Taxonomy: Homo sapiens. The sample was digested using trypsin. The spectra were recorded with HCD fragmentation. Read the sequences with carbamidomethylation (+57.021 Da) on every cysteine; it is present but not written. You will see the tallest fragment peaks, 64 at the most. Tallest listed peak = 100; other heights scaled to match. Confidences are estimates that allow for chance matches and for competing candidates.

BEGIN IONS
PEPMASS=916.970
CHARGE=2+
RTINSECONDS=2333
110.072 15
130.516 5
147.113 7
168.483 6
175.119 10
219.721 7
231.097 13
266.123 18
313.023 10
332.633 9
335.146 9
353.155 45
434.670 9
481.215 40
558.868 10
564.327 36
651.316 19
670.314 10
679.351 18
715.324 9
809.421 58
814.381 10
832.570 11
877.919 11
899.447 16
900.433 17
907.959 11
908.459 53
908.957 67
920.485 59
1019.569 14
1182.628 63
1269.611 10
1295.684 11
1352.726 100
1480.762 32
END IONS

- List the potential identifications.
  TNHQGIYVLQDNKFR (prob. 99%)

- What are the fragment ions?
  110.072,imm(H)
175.119,y1
266.123,internal-HQ
335.146,b3-H2O
353.155,b3
481.215,b4
564.327,y4
651.316,b6
679.351,y5
809.421,y13^2+
814.381,b7
907.959,precursor-H2O^2+
908.459,precursor-NH3^2+
908.957,precursor-NH3^2+ isotope
920.485,y7
1019.569,y8
1182.628,y9
1269.611,b11
1352.726,y11
1480.762,y12